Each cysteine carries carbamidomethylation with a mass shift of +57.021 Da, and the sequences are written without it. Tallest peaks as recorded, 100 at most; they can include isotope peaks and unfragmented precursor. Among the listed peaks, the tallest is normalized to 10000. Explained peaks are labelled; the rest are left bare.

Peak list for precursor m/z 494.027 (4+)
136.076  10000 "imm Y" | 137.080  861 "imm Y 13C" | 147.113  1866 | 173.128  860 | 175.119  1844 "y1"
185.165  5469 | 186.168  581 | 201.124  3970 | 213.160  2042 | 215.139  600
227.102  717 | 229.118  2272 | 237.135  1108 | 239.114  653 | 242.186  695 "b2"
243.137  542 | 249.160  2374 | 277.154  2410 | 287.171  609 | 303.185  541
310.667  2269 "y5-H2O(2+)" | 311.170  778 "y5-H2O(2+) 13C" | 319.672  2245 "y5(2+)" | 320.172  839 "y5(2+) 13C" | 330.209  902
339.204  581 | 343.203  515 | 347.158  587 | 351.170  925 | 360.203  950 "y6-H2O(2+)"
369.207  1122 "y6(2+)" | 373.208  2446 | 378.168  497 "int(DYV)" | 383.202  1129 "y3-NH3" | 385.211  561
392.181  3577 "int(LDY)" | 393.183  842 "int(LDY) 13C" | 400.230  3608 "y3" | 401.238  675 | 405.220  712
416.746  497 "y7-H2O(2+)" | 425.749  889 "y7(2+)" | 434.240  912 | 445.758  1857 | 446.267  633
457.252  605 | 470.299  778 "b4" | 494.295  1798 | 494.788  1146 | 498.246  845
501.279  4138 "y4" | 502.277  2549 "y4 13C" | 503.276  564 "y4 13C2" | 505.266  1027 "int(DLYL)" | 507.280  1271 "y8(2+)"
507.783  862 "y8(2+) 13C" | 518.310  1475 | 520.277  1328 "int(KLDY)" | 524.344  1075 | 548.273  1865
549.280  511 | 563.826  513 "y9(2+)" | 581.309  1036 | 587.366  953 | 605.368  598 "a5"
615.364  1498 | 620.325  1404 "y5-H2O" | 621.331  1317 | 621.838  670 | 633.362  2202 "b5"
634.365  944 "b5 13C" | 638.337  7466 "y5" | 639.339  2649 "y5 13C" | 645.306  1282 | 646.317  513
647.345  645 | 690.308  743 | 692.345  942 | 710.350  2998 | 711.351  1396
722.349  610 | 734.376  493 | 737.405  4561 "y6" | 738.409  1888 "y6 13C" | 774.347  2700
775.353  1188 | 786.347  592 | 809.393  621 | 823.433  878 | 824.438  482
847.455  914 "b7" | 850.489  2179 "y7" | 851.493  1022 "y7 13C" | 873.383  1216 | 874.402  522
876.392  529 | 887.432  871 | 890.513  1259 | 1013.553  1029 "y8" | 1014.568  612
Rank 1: LKLDYVDLYLVHTPQR
Reliability: 99%
Modifications: none
Formula: C92H145N23O25
Calculated mass: 1972.0782 Da
Share of listed intensity explained: 50%
Neutral mass: 1972.079 Da
Order not shown by the fragments: L1-K2, L3-D4, V6-D7, P14-Q15

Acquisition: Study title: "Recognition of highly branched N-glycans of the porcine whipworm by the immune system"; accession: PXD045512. Sample species: Trichuris suis. Peptides were generated by digestion with trypsin. Recorded on Q Exactive.